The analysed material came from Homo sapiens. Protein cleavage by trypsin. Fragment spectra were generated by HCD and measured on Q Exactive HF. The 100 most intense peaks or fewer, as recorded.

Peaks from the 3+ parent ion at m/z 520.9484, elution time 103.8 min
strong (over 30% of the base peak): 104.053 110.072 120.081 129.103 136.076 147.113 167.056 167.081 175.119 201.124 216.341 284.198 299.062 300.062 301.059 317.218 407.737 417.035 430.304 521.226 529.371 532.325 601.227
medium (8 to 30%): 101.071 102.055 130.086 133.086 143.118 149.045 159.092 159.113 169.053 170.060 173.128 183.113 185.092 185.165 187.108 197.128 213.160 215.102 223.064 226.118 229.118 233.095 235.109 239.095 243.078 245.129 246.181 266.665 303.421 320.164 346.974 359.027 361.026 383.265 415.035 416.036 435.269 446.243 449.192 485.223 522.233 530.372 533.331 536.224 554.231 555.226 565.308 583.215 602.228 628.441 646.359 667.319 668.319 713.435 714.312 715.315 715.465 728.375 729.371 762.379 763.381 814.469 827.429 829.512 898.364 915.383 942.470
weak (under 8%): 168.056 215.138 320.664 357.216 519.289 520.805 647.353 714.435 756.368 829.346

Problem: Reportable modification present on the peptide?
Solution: No.

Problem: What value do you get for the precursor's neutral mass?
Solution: 1559.823 Da, from (m/z − 1.00728) × 3.

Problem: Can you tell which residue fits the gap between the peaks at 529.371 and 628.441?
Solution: Observed 99.070, residue mass 99.068, matched to valine (V).

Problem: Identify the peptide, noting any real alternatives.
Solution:
1) EMDKDLNSVVIAVK [secure]

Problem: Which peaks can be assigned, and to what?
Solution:
147.113 → y1
246.181 → y2
317.218 → y3
159.113 → y3 2+
430.304 → y4
529.371 → y5
628.441 → y6
715.465 → y7
829.512 → y8
129.103 → y1-H2O
130.086 → y1-NH3
243.078 → b2-H2O
601.227 → b5-H2O
714.312 → b6-H2O
829.346 → b7-NH3
915.383 → b8-H2O
102.055 → a1
233.095 → a2
284.198 → internal VIA
383.265 → internal VVIA
104.053 → Imm-M
530.372 → y5 13C
602.228 → b5-H2O 13C
715.315 → b6-H2O 13C

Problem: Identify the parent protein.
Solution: Phosphofurin acidic cluster sorting protein 1 (PACS1, Q6VY07), residues 133 to 146.

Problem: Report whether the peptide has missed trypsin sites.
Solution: 1, after K4.